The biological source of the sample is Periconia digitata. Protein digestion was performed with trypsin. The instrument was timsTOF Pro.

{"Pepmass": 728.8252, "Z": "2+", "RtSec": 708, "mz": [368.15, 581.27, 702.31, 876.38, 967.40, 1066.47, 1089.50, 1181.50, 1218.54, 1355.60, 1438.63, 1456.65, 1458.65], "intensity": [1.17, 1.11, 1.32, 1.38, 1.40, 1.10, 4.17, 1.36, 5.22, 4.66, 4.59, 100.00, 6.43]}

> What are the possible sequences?
THEGGVDVGDVDEK
Posterior probability: 0.99

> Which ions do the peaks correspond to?
ion	m/z
b3	368.15
b6	581.27
y8	876.38
b10	967.40
b11	1066.47
y11	1089.50
b12	1181.50
y12	1218.54
y13	1355.60
precursor	1456.65

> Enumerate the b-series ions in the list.
b3, b6, b10, b11 and b12.